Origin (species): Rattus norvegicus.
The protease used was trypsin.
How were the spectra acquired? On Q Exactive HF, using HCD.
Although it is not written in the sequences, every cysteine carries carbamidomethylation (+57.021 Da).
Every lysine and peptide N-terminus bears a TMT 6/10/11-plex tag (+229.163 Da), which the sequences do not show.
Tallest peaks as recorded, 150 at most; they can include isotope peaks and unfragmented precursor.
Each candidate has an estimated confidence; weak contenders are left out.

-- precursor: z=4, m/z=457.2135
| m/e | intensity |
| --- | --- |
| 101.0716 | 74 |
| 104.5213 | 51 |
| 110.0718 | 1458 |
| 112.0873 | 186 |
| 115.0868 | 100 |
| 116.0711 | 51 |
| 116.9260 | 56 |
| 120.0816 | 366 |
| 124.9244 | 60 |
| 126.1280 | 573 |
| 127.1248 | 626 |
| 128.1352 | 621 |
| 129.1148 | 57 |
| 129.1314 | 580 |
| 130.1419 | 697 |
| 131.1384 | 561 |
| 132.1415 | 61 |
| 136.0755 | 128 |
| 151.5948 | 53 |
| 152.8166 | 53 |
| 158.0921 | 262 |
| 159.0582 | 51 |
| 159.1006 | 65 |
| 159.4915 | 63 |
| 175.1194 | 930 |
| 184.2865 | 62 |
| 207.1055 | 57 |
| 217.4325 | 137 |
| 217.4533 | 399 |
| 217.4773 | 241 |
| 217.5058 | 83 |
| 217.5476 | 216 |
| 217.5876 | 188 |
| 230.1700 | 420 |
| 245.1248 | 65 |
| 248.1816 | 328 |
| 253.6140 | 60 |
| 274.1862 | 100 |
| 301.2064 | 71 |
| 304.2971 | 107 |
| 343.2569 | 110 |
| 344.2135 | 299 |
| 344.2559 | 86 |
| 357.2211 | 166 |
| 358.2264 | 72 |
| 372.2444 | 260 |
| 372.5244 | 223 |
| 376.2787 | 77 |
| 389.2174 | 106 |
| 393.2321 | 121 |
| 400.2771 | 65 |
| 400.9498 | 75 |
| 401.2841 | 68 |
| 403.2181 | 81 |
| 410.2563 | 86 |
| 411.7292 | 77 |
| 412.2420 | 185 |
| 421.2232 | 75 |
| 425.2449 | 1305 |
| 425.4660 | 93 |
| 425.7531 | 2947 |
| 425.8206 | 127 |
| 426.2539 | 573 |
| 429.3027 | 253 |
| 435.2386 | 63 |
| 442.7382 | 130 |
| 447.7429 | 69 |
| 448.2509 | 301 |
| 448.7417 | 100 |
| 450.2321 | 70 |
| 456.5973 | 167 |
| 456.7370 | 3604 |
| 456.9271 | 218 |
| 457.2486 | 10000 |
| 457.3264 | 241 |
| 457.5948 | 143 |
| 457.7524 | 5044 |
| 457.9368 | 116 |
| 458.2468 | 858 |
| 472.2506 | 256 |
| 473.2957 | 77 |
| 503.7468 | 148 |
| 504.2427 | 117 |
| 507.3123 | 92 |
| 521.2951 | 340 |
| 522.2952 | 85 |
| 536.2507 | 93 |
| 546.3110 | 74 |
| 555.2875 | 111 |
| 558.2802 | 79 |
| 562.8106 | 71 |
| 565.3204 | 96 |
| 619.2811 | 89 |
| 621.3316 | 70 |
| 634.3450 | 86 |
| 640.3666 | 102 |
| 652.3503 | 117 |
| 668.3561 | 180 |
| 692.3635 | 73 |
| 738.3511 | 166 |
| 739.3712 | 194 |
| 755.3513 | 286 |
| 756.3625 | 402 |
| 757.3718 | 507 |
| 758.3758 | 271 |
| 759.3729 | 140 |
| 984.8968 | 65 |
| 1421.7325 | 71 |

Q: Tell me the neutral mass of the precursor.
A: Neutral mass = 4 × (m/z − 1.00728) = 1824.825 Da.

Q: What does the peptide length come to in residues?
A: Length: 12 residues.

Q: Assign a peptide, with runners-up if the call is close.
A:
1. YQFHSNHM[Oxidation]DM[Oxidation]VR, very high

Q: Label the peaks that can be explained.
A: 101.07 = imm. Q; 110.07 = imm. H; 112.09 = imm. R-NH3; 120.08 = imm. F; 126.13 = tag reporter; 127.12 = tag reporter; 128.14 = tag reporter; 129.11 = imm. R; 129.13 = tag reporter; 130.14 = tag reporter; 131.14 = tag reporter; 132.14 = tag reporter M+1; 136.08 = imm. Y; 158.09 = y1-NH3; 175.12 = y1; 230.17 = tag ion; 274.19 = y2; 393.23 = b1; 403.22 = b4 2+; 421.22 = y3; 472.25 = y4-CH4SO; 503.75 = b6 2+; 521.30 = b2; 522.30 = b2 M+1; 536.25 = y4; 640.37 = a3; 668.36 = b3

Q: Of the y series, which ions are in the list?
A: y1, y2, y3 and y4.

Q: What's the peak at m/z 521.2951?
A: You are looking at b2 at m/z 521.2951, which corresponds to the first 2 residues (YQ), charge 1+.

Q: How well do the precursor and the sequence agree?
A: The m/z should be 457.2132 in theory, so the error is +0.6 ppm.

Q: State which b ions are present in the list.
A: b1, b2, b3, b4 and b6.